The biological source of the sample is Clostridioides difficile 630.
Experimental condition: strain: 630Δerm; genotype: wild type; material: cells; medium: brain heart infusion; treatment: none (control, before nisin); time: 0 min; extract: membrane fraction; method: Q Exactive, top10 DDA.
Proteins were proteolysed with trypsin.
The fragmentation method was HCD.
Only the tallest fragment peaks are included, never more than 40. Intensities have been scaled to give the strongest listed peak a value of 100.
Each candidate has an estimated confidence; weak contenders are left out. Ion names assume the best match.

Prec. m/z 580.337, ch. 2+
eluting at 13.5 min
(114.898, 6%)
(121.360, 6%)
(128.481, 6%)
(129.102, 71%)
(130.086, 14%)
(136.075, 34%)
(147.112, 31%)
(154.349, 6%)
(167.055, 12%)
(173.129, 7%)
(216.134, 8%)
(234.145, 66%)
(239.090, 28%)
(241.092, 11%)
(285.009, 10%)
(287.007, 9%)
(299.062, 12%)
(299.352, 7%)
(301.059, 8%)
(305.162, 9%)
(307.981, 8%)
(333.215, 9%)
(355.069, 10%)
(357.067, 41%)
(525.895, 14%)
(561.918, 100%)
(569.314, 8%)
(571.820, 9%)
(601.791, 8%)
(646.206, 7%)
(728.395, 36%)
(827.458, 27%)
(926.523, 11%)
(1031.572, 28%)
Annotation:
y1-18 129.102
y1-17 130.086
y1 147.112
y2-18 216.134
y2 234.145
y3 333.215
parent-17^2 571.820
b7 728.395
b8 827.458
b9 926.523
y10 1031.572
Leading candidate: KGDTINVVVSK
Certainty: confident, 99%
Mods: none; Formula: C50H90N14O17; Intensity explained: 46%; Bonds covered: 5 of 10; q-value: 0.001; Protein's organism: Clostridioides difficile